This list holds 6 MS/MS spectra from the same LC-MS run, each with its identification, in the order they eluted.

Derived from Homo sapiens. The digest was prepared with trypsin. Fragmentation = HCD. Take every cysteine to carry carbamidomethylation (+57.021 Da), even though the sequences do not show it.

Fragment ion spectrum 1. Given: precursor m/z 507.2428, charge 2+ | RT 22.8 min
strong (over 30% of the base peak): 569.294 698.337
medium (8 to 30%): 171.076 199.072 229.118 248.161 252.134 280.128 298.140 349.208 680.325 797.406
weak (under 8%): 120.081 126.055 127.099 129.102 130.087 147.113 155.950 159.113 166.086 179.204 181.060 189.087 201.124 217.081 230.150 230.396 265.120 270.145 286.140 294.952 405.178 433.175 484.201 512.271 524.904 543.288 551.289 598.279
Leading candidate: ESVQ(+0.98)GYTTK, confident
Assigned peaks: 129.10 = y(1)-H2O; 130.09 = y(1)-NH3; 147.11 = y(1); 189.09 = a(2); 199.07 = b(2)-H2O; 201.12 = int(VQ(+0.98)-CO); 217.08 = b(2); 229.12 = int(VQ(+0.98)); 230.15 = y(2)-H2O; 248.16 = y(2); 265.12 = int(YT); 286.14 = int(VQ(+0.98)G); 298.14 = b(3)-H2O; 349.21 = y(3); 484.20 = b(5)-H2O; 512.27 = y(4); 569.29 = y(5); 680.33 = y(6)-H2O; 698.34 = y(6); 797.41 = y(7)

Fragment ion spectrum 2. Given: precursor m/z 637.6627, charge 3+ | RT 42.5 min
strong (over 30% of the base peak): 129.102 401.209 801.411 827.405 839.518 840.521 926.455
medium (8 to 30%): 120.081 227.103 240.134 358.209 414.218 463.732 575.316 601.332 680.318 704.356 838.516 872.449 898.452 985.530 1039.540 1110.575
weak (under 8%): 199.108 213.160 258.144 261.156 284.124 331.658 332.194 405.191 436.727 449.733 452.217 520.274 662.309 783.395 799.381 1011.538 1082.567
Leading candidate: RFM(+15.99)QTFVLAPEGSVANK, confident
Assigned peaks: 120.08 = imm. F; 129.10 = y(1)-H2O; 199.11 = int(PE-CO); 213.16 = int(VL); 227.10 = int(PE); 240.13 = int(SVA-H2O); 258.14 = int(SVA); 261.16 = y(2); 284.12 = int(PEG); 331.66 = b(5)-H2O 2+; 332.19 = y(3); 401.21 = y(8) 2+; 405.19 = b(6)-H2O 2+; 436.73 = y(9) 2+; 463.73 = b(7) 2+; 520.27 = b(8) 2+; 575.32 = y(6); 662.31 = b(5)-H2O; 680.32 = b(5); 704.36 = y(7); 783.40 = y(8)-H2O; 801.41 = y(8); 872.45 = y(9); 926.46 = b(7); 985.53 = y(10); 1011.54 = a(8); 1039.54 = b(8); 1110.58 = b(9)

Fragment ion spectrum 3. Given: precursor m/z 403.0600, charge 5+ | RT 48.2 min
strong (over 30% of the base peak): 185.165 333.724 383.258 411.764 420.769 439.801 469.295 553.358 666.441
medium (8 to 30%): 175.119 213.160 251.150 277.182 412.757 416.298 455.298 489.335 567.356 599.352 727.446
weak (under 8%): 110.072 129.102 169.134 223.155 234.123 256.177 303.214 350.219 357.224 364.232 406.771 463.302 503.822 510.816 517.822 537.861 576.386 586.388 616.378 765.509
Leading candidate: RVTLEKLPPVLVLHLKR, probable
Assigned peaks: 110.07 = imm. H; 175.12 = y(1); 185.17 = int(VL-CO); 213.16 = int(VL); 223.16 = int(LH-CO); 251.15 = int(LH); 256.18 = b(2); 277.18 = y(4) 2+; 303.21 = y(2); 333.72 = y(5) 2+; 350.22 = int(VLH); 357.22 = b(3); 364.23 = int(LHL); 383.26 = y(6) 2+; 411.76 = b(7)-H2O 2+; 416.30 = y(3); 420.77 = b(7) 2+; 439.80 = y(7) 2+; 463.30 = int(LVLH); 469.30 = b(8) 2+; 489.34 = y(8) 2+; 517.82 = b(9) 2+; 537.86 = y(9) 2+; 553.36 = y(4); 567.36 = b(10) 2+; 586.39 = y(10) 2+; 599.35 = b(5); 666.44 = y(5); 727.45 = b(6); 765.51 = y(6)

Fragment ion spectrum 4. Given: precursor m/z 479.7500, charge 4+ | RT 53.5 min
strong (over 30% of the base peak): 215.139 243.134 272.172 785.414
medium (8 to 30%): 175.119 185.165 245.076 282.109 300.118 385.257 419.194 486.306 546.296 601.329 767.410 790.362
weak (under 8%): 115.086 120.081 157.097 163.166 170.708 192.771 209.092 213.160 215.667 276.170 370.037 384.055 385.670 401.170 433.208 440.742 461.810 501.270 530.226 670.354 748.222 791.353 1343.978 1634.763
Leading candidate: IEFGVDEVIEPSDTLPR, probable
Assigned peaks: 120.08 = imm. F; 157.10 = int(GV); 175.12 = y(1); 185.17 = int(VI-CO); 213.16 = int(VI); 215.14 = a(2); 243.13 = b(2); 245.08 = int(DE); 272.17 = y(2); 282.11 = int(PSD-H2O); 300.12 = int(PSD); 385.26 = y(3); 401.17 = int(GVDE); 419.19 = int(FGVD); 433.21 = int(EFGV); 486.31 = y(4); 546.30 = b(5); 601.33 = y(5); 670.35 = y(6)-H2O; 767.41 = y(7)-H2O; 785.41 = y(7); 790.36 = b(7)

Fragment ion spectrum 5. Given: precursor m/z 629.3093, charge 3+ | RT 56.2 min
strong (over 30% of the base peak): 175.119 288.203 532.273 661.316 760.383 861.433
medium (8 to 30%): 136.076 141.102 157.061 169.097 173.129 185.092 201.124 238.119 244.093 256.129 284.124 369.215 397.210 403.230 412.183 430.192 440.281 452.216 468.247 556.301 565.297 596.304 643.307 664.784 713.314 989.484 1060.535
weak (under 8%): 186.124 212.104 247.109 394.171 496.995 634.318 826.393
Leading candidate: SSSPAPADIAQTVQ(+0.98)EDLR, confident
Assigned peaks: 141.10 = int(PA-CO); 157.06 = b(2)-H2O; 169.10 = int(PA); 173.13 = int(TV-CO); 175.12 = y(1); 185.09 = int(SP); 201.12 = int(TV); 238.12 = int(SPA-H2O); 244.09 = b(3)-H2O; 256.13 = int(SPA); 284.12 = int(PAD); 288.20 = y(2); 397.21 = int(PADI); 403.23 = y(3); 412.18 = b(5)-H2O; 430.19 = b(5); 452.22 = int(PAPAD); 468.25 = int(PADIA); 532.27 = y(4); 565.30 = int(PAPADI); 596.30 = int(PADIAQ); 643.31 = y(5)-H2O; 661.32 = y(5); 713.31 = b(8); 760.38 = y(6); 826.39 = b(9); 861.43 = y(7); 989.48 = y(8); 1060.54 = y(9)

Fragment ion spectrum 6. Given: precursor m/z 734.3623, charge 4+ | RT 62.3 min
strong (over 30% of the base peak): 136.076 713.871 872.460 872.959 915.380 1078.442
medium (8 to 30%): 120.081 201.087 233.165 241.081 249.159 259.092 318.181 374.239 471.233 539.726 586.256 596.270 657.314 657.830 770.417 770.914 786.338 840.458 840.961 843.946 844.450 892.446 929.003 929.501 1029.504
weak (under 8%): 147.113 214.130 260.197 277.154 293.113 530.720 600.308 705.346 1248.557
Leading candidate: GRQEDAEEYLGFILNGLHEEM(+15.99)LNLK, confident
Assigned peaks: 120.08 = imm. F; 136.08 = imm. Y; 147.11 = y(1); 201.09 = int(AE); 214.13 = b(2); 241.08 = int(EE-H2O); 249.16 = int(YL-CO); 259.09 = int(EE); 260.20 = y(2); 277.15 = int(YL); 293.11 = int(EY); 318.18 = int(LGF); 374.24 = y(3); 471.23 = b(4); 530.72 = b(9)-H2O 2+; 539.73 = b(9) 2+; 586.26 = b(5); 596.27 = b(10) 2+; 600.31 = y(10) 2+; 713.87 = y(12) 2+; 770.42 = y(13) 2+; 770.91 = y(13) 2+ isotope; 786.34 = b(7); 840.46 = y(15)-CH4SO 2+; 840.96 = y(15)-CH4SO 2+ isotope; 843.95 = y(14) 2+; 844.45 = y(14) 2+ isotope; 872.46 = y(15) 2+; 872.96 = y(15) 2+ isotope; 892.45 = y(7); 915.38 = b(8); 929.00 = y(16) 2+; 929.50 = y(16) 2+ isotope; 1029.50 = y(8); 1078.44 = b(9); 1248.56 = b(11)